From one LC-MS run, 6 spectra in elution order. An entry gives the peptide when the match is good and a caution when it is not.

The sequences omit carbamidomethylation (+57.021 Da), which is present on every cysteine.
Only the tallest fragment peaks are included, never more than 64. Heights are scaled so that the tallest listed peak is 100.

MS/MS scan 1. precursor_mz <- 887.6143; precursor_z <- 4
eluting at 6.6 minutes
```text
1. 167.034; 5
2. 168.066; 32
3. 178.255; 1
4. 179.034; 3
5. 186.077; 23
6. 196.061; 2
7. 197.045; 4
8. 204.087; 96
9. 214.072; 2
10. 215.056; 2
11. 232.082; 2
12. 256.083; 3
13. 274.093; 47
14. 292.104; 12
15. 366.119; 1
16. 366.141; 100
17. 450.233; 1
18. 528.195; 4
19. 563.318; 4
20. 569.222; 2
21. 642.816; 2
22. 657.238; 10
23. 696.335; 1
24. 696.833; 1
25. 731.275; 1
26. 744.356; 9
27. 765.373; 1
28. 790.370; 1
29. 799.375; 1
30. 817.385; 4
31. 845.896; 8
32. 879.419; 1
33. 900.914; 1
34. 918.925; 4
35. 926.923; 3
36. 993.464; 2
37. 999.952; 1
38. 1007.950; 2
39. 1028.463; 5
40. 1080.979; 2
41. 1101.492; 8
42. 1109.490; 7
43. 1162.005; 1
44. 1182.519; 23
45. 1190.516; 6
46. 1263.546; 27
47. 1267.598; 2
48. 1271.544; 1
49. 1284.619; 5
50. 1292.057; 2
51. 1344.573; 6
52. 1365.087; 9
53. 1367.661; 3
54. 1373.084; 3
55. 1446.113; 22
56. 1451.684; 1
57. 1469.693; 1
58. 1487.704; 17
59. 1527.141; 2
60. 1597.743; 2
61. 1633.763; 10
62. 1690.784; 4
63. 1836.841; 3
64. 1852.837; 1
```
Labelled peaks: {"y4+": 450.233, "y5+": 563.318, "y7+": 765.373, "y8+": 879.419, "y9+": 993.464, "b7-H2O+": 817.385, "HexNAc-2H2O oxonium": 168.066, "HexNAc-H2O oxonium": 186.077, "HexNAc oxonium": 204.087, "NeuAc-H2O oxonium": 274.093, "NeuAc oxonium": 292.104, "HexHexNAc oxonium": 366.141, "Hex2HexNAc oxonium": 528.195, "Y0++": 642.816, "HexHexNAcNeuAc oxonium": 657.238, "Y1++": 744.356, "Y2++": 845.896, "Y2+Fuc++": 918.925, "Y3++": 926.923, "Y4++": 1007.950, "Y0+": 1284.619, "Y1+": 1487.704, "Y1+Fuc+": 1633.763, "Y2+": 1690.784, "Y2+Fuc+": 1836.841, "Y3+": 1852.837}
Proposed sequence: YKN[Glycan:HexNAc5Hex5Fuc1NeuAc1]NSDISSTR [0.90]
Precursor error: +0.9 ppm; Backbone bonds with an ion: 5 of 10; Order not fixed by the main ion series: Y1-K2, S5-D6, S8-R11

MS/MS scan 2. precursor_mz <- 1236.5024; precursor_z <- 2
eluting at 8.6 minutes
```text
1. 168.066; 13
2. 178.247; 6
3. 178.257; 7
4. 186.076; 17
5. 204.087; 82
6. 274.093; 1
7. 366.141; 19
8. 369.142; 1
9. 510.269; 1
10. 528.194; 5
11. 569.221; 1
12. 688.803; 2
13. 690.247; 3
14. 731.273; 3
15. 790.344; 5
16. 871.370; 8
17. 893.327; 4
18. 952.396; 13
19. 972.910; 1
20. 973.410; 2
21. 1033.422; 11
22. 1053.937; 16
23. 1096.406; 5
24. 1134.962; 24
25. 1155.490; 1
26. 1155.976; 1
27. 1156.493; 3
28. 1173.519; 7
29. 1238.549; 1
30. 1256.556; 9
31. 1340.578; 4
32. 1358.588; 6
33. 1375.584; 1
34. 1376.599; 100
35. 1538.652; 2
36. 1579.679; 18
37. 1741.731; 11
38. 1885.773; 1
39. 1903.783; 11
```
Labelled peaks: none
Proposed sequence: no reliable match

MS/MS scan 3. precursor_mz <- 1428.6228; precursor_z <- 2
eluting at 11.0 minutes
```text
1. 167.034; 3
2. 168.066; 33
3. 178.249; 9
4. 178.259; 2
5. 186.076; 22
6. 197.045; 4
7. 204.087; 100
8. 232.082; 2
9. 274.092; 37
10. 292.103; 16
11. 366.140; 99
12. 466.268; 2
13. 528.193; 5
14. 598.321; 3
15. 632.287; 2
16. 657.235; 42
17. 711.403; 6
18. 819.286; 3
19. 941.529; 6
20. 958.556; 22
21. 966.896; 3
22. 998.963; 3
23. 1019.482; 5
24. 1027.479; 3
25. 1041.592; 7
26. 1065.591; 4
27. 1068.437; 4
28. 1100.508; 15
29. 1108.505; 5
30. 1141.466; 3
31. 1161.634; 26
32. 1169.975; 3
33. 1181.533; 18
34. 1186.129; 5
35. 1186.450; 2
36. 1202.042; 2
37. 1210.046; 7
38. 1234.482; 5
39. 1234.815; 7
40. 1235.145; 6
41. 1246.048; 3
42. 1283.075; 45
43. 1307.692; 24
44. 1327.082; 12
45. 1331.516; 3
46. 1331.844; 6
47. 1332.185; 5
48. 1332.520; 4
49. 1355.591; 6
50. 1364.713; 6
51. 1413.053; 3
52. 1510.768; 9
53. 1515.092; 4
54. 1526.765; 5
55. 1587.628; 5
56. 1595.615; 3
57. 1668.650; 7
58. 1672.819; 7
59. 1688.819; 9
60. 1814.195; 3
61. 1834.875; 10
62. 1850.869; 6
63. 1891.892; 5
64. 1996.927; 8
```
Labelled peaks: {"b6+": 598.321, "b7+": 711.403, "b5-H2O+": 466.268, "HexNAc-2H2O oxonium": 168.066, "HexNAc-H2O oxonium": 186.076, "HexNAc oxonium": 204.087, "NeuAc-H2O oxonium": 274.092, "NeuAc oxonium": 292.103, "HexHexNAc oxonium": 366.140, "Hex2HexNAc oxonium": 528.193, "HexHexNAcNeuAc oxonium": 657.235, "Y0+": 958.556, "Y1+": 1161.634, "Y1+Fuc+": 1307.692, "Y2+": 1364.713, "Y2+Fuc+": 1510.768, "Y3+": 1526.765, "Y4+": 1688.819, "Y5+": 1850.869}
Proposed sequence: TPLTAN[Glycan:HexNAc4Hex4Fuc1NeuAc1]ITK [0.90]
Precursor error: -0.2 ppm; Backbone bonds with an ion: 2 of 8; Order not fixed by the main ion series: T1-N6, T8-K9

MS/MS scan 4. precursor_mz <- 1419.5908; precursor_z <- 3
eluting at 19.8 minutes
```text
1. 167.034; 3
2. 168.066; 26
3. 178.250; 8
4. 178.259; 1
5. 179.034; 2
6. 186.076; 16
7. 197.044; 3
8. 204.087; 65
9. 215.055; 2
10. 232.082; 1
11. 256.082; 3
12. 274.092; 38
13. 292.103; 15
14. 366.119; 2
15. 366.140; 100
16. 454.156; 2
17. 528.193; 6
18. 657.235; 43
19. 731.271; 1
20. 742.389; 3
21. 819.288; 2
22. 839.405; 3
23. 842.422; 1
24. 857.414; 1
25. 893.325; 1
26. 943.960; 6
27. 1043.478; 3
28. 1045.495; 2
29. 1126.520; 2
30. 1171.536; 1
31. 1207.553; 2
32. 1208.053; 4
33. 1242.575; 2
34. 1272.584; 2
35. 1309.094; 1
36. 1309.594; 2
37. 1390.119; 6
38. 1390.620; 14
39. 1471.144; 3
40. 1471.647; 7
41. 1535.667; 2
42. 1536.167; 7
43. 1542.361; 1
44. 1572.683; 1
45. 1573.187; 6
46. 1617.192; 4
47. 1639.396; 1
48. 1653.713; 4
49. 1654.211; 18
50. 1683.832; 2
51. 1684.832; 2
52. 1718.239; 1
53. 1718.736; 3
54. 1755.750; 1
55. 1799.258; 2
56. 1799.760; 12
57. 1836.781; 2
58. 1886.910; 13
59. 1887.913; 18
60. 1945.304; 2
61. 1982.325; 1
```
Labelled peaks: {"y5+": 742.389, "y6+": 857.414, "y8+": 1043.478, "y9+": 1171.536, "y10+": 1272.584, "y6-H2O+": 839.405, "HexNAc-2H2O oxonium": 168.066, "HexNAc-H2O oxonium": 186.076, "HexNAc oxonium": 204.087, "NeuAc-H2O oxonium": 274.092, "NeuAc oxonium": 292.103, "HexHexNAc oxonium": 366.140, "Hex2HexNAc oxonium": 528.193, "HexHexNAcNeuAc oxonium": 657.235, "Y0++": 842.422, "Y1++": 943.960, "Y2++": 1045.495, "Y3++": 1126.520, "Y4++": 1207.553, "Y0+": 1683.832, "Y1+": 1886.910, "Y4++ 13C": 1208.053, "Y0+ 13C": 1684.832, "Y1+ 13C": 1887.913}
Proposed sequence: LANLTQGEDQYYLR carrying about 2571 Da of N-glycan of unsettled composition, taking the precursor as the M+2 isotope peak [0.90]

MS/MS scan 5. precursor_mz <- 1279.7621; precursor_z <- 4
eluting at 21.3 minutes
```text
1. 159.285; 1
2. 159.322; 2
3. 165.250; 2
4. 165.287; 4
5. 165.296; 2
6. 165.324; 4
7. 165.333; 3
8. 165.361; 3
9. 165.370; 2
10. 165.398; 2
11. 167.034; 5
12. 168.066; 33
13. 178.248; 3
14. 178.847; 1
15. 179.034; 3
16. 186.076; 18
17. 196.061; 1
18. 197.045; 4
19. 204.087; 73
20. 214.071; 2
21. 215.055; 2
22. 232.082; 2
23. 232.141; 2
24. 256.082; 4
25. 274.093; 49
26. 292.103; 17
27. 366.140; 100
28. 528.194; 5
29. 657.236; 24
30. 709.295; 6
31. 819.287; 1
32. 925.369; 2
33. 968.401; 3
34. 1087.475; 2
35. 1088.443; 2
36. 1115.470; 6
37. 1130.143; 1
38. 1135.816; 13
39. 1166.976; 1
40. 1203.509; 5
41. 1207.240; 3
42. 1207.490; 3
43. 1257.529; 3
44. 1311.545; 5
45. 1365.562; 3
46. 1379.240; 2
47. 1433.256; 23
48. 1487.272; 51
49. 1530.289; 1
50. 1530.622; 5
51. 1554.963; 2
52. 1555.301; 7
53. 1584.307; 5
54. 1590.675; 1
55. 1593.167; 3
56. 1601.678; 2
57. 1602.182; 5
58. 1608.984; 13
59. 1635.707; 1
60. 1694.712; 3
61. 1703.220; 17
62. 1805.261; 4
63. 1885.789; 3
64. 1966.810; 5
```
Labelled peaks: {"y2+": 232.141, "y6+": 709.295, "y8+": 925.369, "b10+": 968.401, "b11+": 1115.470, "y20-H2O++": 1257.529, "a11+": 1087.475, "HexNAc-2H2O oxonium": 168.066, "HexNAc-H2O oxonium": 186.076, "HexNAc oxonium": 204.087, "NeuAc-H2O oxonium": 274.093, "NeuAc oxonium": 292.103, "HexHexNAc oxonium": 366.140, "Hex2HexNAc oxonium": 528.194, "HexHexNAcNeuAc oxonium": 657.236, "Y1+++": 1135.816, "Y2+++": 1203.509, "Y4+++": 1311.545, "Y5+++": 1365.562, "Y0++": 1601.678, "Y1++": 1703.220, "Y3++": 1885.789, "Y4++": 1966.810, "Y0++ 13C": 1602.182}
Proposed sequence: GGNSNGALCHFPFLYNNHN[Glycan:HexNAc4Hex5NeuAc1]YTDCTSEGR [0.90]
Precursor error: +0.1 ppm; Backbone bonds with an ion: 5 of 27; Order not fixed by the main ion series: G1-H10, P12-Y20, T21-D22, C23-E26, G27-R28

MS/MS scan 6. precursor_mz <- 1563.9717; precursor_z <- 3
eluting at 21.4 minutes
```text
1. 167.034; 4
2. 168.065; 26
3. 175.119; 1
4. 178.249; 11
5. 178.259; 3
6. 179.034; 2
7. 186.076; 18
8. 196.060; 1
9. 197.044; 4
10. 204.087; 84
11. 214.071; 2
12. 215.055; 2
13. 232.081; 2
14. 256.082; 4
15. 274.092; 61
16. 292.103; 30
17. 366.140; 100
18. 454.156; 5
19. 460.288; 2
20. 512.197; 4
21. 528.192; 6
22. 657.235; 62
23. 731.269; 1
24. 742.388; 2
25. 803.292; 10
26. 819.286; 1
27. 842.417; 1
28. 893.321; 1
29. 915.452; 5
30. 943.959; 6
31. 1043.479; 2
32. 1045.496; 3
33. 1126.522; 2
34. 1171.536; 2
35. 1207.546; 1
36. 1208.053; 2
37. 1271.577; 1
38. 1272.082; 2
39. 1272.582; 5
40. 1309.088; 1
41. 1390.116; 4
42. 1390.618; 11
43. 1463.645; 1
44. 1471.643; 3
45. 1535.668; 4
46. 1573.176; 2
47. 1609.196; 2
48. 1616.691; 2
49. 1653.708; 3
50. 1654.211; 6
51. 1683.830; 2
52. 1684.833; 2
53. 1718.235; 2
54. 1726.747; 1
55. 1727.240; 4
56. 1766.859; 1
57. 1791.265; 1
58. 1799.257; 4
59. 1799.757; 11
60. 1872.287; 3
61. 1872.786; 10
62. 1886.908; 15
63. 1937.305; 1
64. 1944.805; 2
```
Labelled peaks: none
Proposed sequence: not identified

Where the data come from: The sample was taken from Homo sapiens. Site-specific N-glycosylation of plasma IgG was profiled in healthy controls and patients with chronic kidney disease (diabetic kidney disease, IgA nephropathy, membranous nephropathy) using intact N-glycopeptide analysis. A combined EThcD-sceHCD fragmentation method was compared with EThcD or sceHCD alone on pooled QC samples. The digestion used trypsin. The instrument was Orbitrap Fusion Lumos, and the fragmentation method was HCD.